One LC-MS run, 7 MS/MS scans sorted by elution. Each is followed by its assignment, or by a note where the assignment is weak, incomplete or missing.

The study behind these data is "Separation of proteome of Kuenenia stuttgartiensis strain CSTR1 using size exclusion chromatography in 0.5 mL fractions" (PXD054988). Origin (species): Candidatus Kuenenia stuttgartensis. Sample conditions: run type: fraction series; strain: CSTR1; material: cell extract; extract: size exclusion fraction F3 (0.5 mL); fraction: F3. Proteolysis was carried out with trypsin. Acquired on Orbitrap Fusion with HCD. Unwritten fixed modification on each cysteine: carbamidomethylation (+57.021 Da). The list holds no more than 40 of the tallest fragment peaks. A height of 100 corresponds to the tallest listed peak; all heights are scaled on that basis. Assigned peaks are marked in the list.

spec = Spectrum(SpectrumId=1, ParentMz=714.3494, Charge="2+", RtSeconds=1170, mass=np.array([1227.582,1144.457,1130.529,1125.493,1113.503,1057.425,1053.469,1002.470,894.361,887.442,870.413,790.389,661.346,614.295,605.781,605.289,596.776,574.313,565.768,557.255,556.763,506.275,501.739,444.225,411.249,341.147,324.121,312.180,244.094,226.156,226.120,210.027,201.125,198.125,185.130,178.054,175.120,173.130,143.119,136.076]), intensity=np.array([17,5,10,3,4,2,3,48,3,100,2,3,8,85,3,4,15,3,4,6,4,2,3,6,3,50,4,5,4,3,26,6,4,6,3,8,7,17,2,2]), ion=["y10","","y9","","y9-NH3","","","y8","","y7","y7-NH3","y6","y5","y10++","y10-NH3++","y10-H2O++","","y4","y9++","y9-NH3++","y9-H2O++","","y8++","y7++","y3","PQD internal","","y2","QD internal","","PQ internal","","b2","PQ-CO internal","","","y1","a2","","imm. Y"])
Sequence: SLPQDPESYVHR - 99%
Precursor neutral mass: 1426.684 Da; Order taken from the database: S1-L2

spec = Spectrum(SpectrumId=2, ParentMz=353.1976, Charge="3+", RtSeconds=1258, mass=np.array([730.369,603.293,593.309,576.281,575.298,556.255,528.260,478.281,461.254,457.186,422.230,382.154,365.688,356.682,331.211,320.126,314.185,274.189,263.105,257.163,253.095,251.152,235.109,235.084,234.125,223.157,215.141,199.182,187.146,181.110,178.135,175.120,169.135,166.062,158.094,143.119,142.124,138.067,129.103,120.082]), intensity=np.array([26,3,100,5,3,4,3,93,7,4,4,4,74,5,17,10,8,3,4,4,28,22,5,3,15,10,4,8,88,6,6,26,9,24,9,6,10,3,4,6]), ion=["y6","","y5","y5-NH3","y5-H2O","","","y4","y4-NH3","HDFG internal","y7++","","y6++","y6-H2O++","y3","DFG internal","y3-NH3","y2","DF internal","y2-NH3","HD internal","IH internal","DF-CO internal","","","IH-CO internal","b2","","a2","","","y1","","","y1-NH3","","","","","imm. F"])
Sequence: TIIHDFGVR - 99%
Precursor neutral mass: 1056.571 Da; Order taken from the database: T1-I2

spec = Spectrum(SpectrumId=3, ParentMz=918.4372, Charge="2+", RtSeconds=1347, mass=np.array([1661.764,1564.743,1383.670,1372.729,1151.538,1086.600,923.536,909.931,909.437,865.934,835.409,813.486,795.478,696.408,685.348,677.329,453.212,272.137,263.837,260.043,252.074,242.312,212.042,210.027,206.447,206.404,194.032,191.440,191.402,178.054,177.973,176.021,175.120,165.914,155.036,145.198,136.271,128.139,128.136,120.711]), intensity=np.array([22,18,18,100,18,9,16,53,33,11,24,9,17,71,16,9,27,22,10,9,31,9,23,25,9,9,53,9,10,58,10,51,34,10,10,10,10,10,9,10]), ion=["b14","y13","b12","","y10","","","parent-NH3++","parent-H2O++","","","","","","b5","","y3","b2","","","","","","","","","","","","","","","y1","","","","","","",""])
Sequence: RDHYLPQLGTSDYDR - 65% / something unlisted - 35%
Precursor neutral mass: 1834.860 Da

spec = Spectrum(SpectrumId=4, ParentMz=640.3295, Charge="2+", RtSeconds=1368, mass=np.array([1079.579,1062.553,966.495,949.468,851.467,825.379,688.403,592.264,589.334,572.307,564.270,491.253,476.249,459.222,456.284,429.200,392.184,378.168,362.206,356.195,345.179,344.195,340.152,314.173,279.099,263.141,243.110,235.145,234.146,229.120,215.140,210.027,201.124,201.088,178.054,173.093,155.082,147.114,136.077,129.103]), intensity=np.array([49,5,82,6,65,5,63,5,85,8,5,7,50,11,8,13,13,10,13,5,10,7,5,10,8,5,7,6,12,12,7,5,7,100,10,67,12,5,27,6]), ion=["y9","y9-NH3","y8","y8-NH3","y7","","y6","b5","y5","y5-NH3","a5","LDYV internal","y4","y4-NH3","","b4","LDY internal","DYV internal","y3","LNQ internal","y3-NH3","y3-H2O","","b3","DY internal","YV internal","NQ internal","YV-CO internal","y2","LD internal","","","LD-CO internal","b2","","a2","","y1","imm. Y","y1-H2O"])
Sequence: AELDYVLNQSK - 99%
Organism: Kuenenia stuttgartiensis; Precursor neutral mass: 1278.644 Da; Order taken from the database: A1-E2

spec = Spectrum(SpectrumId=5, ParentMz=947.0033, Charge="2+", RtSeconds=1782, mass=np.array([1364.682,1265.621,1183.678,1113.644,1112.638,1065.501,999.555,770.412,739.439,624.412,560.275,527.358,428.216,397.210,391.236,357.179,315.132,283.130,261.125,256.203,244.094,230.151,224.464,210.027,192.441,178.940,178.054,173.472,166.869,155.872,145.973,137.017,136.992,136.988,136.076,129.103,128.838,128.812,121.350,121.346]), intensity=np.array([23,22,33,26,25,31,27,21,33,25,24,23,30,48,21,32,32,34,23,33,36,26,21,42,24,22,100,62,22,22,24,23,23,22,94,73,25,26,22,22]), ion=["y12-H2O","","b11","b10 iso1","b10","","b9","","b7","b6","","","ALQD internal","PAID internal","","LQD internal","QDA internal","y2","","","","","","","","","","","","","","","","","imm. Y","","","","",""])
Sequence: ITKPAIDPYIALQDAYT - 90%
Organism: Kuenenia stuttgartiensis; Precursor neutral mass: 1891.992 Da; Order taken from the database: I1-I6, P8-Y9, L12-A15, Y16-T17

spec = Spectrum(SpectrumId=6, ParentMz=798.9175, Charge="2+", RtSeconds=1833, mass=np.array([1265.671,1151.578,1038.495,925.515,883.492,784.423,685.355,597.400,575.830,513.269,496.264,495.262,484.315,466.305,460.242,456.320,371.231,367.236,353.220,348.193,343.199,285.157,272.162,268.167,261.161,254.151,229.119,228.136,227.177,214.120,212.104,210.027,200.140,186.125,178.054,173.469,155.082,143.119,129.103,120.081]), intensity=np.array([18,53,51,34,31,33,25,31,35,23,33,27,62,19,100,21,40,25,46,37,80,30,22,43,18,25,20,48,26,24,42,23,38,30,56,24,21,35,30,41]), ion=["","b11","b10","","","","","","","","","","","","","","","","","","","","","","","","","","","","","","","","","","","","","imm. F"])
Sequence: FKGEEAFTGAILNVT - 60% / something unlisted - 40%
Precursor neutral mass: 1595.820 Da

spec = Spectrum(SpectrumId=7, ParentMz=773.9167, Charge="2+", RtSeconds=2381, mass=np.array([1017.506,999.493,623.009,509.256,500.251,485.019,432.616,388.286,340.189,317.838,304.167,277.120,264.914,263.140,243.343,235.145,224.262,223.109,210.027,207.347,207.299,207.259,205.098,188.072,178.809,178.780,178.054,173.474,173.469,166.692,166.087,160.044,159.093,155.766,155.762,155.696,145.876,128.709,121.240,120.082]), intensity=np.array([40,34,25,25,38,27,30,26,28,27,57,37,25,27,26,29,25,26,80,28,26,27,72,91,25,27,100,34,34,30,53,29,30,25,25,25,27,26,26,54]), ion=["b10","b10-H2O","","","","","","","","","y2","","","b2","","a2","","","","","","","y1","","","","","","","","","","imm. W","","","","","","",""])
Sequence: YVNPSAAINSLLVW - 85% / something unlisted - 15%
Organism: Kuenenia stuttgartiensis; Precursor neutral mass: 1545.819 Da; Order taken from the database: Y1-V2, N3-S10